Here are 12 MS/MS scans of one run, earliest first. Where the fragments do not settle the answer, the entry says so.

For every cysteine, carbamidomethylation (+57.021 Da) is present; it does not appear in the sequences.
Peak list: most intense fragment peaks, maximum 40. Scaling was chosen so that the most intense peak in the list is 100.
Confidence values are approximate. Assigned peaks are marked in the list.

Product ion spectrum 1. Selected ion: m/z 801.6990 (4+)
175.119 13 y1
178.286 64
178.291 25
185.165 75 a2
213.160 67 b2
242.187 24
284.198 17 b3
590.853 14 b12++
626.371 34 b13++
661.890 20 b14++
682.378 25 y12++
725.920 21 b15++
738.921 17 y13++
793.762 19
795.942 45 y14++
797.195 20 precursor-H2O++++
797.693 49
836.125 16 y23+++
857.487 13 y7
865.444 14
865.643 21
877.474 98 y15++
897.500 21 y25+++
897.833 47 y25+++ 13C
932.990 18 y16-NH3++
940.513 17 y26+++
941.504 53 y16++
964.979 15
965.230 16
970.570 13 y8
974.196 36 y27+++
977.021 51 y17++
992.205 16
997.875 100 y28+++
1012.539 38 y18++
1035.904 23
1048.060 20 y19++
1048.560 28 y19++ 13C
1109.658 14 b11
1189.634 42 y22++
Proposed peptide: VLATEIAKPSVAAAQYNIAANHIDNVQIIR
Match probability: 99%
Alternative assignments: none
Modified residues: none
Calculated monoisotopic mass: 3202.7462 Da
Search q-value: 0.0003
From protein: tRNA/tmRNA (uracil-C(5))-methyltransferase (trmA, Q8X723)
Location: 235-264
Protein's organism: Escherichia coli
Observed mass: 3202.767 Da

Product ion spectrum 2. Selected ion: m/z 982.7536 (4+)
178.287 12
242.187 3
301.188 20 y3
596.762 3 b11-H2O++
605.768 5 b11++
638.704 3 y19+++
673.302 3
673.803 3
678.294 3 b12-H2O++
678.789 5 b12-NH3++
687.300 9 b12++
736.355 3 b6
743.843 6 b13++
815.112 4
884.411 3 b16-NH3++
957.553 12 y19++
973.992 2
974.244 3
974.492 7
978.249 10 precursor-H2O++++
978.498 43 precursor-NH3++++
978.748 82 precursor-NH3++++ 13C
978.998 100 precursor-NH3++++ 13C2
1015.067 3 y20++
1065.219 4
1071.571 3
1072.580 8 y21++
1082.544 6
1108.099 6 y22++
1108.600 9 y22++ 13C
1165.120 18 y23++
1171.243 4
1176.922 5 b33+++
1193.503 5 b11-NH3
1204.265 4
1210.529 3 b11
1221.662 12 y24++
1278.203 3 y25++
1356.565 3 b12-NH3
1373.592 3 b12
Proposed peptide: QGQWHVSDASNYLLNADDPAHIALRPSATSLAQVPGK
Match probability: 90%
Alternative assignments: none
Modified residues: none
Calculated monoisotopic mass: 3926.9664 Da
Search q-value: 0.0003
From protein: D-alanine--D-alanine ligase A (ddlA, P0A6J9)
Location: 46-82
Protein's organism: Escherichia coli
Observed mass: 3926.985 Da

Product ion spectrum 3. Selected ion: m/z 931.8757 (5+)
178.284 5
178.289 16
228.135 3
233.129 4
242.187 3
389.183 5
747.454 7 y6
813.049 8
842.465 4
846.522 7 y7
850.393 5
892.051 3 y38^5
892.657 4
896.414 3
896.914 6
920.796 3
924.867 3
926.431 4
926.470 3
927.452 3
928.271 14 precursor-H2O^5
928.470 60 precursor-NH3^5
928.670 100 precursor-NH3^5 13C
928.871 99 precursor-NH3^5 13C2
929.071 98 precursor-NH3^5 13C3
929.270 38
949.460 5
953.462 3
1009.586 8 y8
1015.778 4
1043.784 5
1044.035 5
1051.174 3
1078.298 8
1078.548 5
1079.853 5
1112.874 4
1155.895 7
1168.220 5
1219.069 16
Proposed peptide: QAFHDASFMLRPAHQQQVADILRDPEASENDKYVALQFLR
Match probability: 60%
Alternative assignments: none
Observed mass: 4654.342 Da

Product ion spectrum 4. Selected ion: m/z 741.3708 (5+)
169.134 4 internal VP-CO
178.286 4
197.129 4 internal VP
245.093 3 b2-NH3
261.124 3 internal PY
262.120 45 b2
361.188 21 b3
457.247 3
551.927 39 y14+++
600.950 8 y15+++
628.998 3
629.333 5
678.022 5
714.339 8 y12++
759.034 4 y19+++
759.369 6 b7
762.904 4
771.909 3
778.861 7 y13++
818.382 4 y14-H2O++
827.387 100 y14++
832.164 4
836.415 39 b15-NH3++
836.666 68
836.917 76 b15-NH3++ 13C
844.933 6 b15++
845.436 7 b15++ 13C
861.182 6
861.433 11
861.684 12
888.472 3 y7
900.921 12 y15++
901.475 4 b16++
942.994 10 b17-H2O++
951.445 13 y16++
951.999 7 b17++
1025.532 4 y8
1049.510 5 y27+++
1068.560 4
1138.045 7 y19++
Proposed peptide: FNVPVSDADIEKLPYITFPEGSEEHTYLHAQR
Match probability: 90%
Alternative assignments: none
Modified residues: none
Calculated monoisotopic mass: 3701.8002 Da
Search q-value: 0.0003
From protein: Pyruvate dehydrogenase E1 component (aceE, P0AFG9)
Location: 425-456
Protein's organism: Escherichia coli
Observed mass: 3701.818 Da

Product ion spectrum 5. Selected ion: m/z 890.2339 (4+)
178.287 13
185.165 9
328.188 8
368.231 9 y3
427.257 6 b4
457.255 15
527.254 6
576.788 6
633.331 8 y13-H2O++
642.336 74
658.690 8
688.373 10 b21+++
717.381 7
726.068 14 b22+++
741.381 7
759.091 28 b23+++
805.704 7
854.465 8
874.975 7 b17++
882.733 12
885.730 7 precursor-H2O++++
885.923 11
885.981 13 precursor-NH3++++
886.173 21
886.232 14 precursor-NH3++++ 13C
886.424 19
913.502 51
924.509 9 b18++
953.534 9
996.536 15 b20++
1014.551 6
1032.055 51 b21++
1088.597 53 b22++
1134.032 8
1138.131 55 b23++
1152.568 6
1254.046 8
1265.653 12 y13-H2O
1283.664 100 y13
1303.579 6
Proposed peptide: ELALQSGLAHKGDVVVMVSGALVPSGTTNTASVHVL
Match probability: 90%
Alternative assignments: none
Modified residues: none
Calculated monoisotopic mass: 3556.8923 Da
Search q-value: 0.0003
From protein: Pyruvate kinase I (pykF, P0AD62)
Location: 435-470
Protein's organism: Escherichia coli
Observed mass: 3556.906 Da
Apparently also in the isolation window: LVDVAQDLVVTEDDCGTHEGIMM(ox)TPVIEGGDVK/4 at m/z 890.43, with b3 328.188, y7 717.381, b7 741.381, b8 854.465, y9 913.502, b9 953.534, y10 1014.551

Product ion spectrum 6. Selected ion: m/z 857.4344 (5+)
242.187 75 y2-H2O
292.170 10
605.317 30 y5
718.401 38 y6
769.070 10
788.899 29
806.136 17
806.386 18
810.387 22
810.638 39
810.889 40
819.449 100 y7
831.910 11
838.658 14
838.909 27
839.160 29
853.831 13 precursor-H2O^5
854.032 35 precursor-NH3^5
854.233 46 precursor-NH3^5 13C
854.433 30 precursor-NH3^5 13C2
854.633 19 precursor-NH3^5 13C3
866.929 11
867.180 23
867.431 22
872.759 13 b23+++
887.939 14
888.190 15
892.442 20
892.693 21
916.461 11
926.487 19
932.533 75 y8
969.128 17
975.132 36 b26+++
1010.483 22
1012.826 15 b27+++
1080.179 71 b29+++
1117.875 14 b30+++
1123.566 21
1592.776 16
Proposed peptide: LPYGDEPDPITHLQTVAPHHAYYYSGISDILTLDETIK
Match probability: 60%
Alternative assignments: none
Observed mass: 4282.136 Da

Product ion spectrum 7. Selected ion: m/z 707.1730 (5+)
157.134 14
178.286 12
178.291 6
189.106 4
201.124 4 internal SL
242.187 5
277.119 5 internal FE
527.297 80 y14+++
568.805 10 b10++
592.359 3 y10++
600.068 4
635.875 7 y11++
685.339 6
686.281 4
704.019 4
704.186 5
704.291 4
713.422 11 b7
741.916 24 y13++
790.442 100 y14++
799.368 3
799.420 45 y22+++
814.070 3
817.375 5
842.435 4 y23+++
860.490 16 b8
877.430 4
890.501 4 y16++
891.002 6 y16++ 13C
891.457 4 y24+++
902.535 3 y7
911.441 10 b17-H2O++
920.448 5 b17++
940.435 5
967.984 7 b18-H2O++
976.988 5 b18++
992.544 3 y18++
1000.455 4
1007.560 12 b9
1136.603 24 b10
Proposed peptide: KAGLETLFFEPEGEGFSLPPDSPALHVIQHIR
Match probability: 90%
Alternative assignments: none
Modified residues: none
Calculated monoisotopic mass: 3530.8198 Da
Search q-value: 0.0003
From protein: UvrABC system protein C (uvrC, P0A8G2)
Location: 503-534
Protein's organism: Escherichia coli
Observed mass: 3530.829 Da

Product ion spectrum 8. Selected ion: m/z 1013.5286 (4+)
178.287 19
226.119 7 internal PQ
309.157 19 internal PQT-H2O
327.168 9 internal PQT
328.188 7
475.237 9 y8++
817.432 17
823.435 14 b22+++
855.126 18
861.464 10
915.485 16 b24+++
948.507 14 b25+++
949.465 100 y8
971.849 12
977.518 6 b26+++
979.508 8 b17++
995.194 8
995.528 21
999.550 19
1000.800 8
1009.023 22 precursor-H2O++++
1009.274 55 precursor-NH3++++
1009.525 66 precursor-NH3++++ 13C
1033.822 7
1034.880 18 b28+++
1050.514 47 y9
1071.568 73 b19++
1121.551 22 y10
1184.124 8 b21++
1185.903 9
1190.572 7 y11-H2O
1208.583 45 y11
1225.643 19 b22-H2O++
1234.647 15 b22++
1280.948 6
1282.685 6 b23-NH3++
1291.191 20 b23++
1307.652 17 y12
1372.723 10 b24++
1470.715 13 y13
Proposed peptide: LPSALDNRPLKFEEFEALAPQTIYVSATPGNYELEK
Match probability: 90%
Alternative assignments: none
Modified residues: none
Calculated monoisotopic mass: 4050.0626 Da
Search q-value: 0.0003
From protein: UvrABC system protein B (uvrB, P0A8F9)
Location: 368-403
Protein's organism: Escherichia coli
Observed mass: 4050.085 Da

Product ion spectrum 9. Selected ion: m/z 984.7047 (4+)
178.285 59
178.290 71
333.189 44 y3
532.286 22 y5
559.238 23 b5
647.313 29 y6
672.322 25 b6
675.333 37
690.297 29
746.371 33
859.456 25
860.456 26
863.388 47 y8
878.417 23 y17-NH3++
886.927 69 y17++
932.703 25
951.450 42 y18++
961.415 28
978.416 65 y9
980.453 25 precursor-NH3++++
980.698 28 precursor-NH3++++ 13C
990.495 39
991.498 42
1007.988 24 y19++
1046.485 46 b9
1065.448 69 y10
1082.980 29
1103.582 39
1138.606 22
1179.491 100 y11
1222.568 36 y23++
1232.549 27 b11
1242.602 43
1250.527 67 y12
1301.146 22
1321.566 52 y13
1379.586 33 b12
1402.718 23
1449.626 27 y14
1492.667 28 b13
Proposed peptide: LSNDELNM(ox)LGEM(ox)IGEQDIEPLLQAANSDSEDAQSAR
Match probability: 99%
Alternative assignments: none
Modified residues: oxidation on M8 and oxidation on M12
Calculated monoisotopic mass: 3934.7684 Da
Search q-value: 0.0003
From protein: RNA polymerase-associated protein RapA (rapA, P60241)
Location: 365-400
Protein's organism: Escherichia coli
Observed mass: 3934.790 Da

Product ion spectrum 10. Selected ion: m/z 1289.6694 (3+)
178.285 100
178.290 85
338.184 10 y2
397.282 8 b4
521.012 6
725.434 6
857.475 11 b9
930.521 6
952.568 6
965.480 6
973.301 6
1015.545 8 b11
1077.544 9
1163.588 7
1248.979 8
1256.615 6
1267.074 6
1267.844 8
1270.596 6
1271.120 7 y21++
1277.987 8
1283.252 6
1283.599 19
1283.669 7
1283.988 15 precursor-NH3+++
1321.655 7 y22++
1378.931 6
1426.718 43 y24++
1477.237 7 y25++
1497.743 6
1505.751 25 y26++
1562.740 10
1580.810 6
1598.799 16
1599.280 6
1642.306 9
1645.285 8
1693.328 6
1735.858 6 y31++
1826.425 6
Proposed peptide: LAIVSTSNAGTPLTTDATPLLTVDVWEHAYYIDYR
Match probability: 60%
Alternative assignments: none
Observed mass: 3865.986 Da

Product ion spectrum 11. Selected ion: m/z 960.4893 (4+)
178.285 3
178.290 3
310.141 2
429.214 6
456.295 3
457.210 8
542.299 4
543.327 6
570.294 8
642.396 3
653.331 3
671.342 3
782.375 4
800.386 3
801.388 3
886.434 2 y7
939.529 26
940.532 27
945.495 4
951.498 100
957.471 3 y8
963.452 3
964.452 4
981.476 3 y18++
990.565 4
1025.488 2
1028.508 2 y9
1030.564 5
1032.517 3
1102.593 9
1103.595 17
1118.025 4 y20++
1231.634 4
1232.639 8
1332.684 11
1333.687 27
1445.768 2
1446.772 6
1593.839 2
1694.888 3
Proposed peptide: GQIAIEAGLEPLADLLWSDPSHTPEVAAAQYVYADK
Match probability: 60%
Alternative assignments: none
Observed mass: 3837.928 Da

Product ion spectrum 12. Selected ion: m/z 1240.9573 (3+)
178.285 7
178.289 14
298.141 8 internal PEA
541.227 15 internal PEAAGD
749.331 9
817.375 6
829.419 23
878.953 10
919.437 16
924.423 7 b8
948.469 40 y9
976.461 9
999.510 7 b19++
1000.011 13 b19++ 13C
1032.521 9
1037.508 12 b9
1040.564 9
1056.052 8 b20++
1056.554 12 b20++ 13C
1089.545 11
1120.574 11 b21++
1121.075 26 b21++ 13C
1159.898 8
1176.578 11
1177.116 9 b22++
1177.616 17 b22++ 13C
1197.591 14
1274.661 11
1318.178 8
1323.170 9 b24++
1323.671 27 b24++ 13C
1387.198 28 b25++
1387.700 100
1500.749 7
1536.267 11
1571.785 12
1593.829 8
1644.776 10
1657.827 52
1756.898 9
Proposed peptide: VGDSIHWELPGGVATHLEVLELEYQPEAAGDYLL
Match probability: 60%
Alternative assignments: none
Observed mass: 3719.850 Da

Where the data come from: The specimen is from Escherichia coli. The sample: fraction: peptide SEC fraction 5. Digestion was done with trypsin. Fragmentation: HCD; instrument: Orbitrap Fusion Lumos.